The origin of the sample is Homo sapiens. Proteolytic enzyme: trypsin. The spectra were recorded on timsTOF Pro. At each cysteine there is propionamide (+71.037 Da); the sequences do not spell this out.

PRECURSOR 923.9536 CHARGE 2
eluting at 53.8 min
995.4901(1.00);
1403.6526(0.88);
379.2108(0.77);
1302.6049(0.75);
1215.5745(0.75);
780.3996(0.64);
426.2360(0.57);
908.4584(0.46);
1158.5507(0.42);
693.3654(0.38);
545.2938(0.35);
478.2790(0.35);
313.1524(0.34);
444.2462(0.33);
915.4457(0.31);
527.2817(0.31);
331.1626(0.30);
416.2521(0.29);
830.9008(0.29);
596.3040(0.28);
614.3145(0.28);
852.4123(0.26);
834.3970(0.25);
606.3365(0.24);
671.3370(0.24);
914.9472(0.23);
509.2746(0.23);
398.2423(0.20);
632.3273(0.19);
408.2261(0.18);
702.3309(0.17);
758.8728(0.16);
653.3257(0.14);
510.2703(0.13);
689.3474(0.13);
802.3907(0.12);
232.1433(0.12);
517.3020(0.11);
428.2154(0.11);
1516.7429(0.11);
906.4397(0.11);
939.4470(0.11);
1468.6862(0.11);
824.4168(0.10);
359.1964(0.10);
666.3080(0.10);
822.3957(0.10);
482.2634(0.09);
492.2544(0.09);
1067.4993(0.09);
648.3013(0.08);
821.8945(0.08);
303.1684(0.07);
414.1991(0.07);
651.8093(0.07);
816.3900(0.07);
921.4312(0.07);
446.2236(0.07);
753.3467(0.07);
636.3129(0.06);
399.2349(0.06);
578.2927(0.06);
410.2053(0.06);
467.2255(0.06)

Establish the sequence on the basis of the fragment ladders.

At charge 2+, a precursor m/z of 923.9536 gives a neutral mass of 1845.893 Da.

With water plus a proton (19.018) as the starting point, the y ladder from the C-terminus reads:
y2 232.1433: +213.1255 = possibly G + R, or N + V
y3 379.2108: +147.0675 = F
y4 478.2790: +99.0682 = V
y5 606.3365: +128.0575 = Q
y6 693.3654: +87.0289 = S
y7 780.3996: +87.0342 = S
y8 908.4584: +128.0588 = Q
y9 995.4901: +87.0317 = S
y10 1158.5507: +163.0606 = Y
y11 1215.5745: +57.0238 = G
y12 1302.6049: +87.0304 = S
y13 1403.6526: +101.0477 = T
y14 1516.7429: +113.0903 = L/I
From the end of the y ladder to the whole peptide (MH+): 330.16 = possibly C(+71.04) + R

b ladder as read from the N-terminus, with a proton (1.007) as the base:
b(n) 331.1626: +330.1553 = possibly C(+71.04) + R
b(n) 444.2462: +113.0836 = L/I
b(n) 545.2938: +101.0476 = T
b(n) 632.3273: +87.0335 = S
b(n) 689.3474: +57.0201 = G
b(n) 852.4123: +163.0649 = Y
b(n) 939.4470: +87.0347 = S
b(n) 1067.4993: +128.0523 = Q
b(n) 1468.6862: +401.1869 = a stretch that the mass alone does not identify
Last b -> MH+ - H2O (whole peptide): 360.20 = a stretch that the mass alone does not identify

What the steps support is {330.1553}LTSGYSQSSQVF{213.1255}; they leave the rest open. Leu and Ile weigh the same, so both are written L.

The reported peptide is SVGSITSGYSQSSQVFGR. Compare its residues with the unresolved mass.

330.1553: SVGS, 330.154 by calculation
213.1255: GR, 213.123 by calculation
Calculated mass 1845.886 Da; observed 1845.893 Da.

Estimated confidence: 0.99
Ion assignments:
232.14,y2
303.17,a4
313.15,b4-H2O
331.16,b4
379.21,y3
416.25,a5
426.24,b5-H2O
444.25,b5
478.28,y4
517.30,a6
527.28,b6-H2O
545.29,b6
606.34,y5
614.31,b7-H2O
632.33,b7
651.81,y12 2+
671.34,b8-H2O
689.35,b8
693.37,y6
702.33,y13 2+
758.87,y14 2+
780.40,y7
802.39,y15 2+
821.89,y16-H2O 2+
822.40,y16-NH3 2+
824.42,a9
830.90,y16 2+
834.40,b9-H2O
852.41,b9
908.46,y8
914.95,parent-H2O 2+
915.45,parent-NH3 2+
921.43,b10-H2O
939.45,b10
995.49,y9
1067.50,b11
1158.55,y10
1215.57,y11
1302.60,y12
1403.65,y13
1468.69,b15
1516.74,y14